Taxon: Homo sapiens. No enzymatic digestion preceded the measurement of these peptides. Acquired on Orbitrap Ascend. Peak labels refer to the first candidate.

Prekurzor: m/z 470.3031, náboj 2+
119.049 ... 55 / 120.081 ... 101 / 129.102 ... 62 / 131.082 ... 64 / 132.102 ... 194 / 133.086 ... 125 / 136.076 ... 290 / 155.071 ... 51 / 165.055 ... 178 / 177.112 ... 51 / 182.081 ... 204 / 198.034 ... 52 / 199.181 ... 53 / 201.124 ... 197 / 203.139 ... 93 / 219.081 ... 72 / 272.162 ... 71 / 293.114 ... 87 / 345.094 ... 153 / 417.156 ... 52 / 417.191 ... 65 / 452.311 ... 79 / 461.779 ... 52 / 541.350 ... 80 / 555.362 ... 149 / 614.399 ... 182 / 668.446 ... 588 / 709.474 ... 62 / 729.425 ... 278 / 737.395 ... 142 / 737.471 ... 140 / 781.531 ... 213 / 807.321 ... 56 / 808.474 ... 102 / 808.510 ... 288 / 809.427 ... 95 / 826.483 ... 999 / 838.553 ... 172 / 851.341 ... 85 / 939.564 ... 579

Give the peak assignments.
y1 = 132.102, y2 = 203.139, y5 = 555.362, y6 = 668.446, y7 = 781.531, y8 = 838.553, b3 = 272.162, b5 = 541.350, b7 = 737.471, b8 = 808.510, a2 = 131.082, a7 = 709.474

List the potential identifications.
  TGLIRPVAL [0.99]

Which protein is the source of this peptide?
Low-density lipoprotein receptor-related protein 5 (LRP5, O75197), residues 1109 to 1117.